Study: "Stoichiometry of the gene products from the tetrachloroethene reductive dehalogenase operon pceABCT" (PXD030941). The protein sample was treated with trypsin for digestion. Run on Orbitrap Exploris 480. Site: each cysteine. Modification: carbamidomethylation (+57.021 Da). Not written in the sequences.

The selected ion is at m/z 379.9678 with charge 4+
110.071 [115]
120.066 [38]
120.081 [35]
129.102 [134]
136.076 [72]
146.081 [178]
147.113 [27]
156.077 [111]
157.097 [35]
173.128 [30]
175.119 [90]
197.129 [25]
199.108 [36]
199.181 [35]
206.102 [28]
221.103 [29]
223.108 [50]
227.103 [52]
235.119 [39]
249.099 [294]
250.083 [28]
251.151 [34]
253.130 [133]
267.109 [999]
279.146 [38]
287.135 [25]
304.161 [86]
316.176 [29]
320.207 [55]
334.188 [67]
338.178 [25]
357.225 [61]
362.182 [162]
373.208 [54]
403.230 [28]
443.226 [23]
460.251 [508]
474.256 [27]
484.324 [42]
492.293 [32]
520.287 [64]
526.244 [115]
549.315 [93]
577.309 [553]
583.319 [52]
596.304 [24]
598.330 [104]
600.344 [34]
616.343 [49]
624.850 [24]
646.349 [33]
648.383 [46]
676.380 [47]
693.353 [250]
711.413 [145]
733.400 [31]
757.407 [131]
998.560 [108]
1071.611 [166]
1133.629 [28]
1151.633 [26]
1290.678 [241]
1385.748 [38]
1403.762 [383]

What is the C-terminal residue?
H, histidine.

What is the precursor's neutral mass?
Subtract 1.00728 from the m/z and multiply the result by 4: 1515.842 Da.

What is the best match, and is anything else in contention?
ILSRPEKPELTPH (98%)

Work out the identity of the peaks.
110.071 -> imm(H); 156.077 -> y1; 199.181 -> a2; 235.119 -> y2-H2O; 253.130 -> y2; 338.178 -> y6-H2O²⁺; 357.225 -> internal-LSR; 596.304 -> y5; 693.353 -> y6; 1290.678 -> y11; 1385.748 -> y12-H2O; 1403.762 -> y12

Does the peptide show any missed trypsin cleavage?
Missed sites: 0.

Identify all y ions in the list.
y1, y2, y5, y6, y11 and y12.

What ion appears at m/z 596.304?
At m/z 596.304: y5, corresponding to the last 5 residues (ELTPH), charge 1+.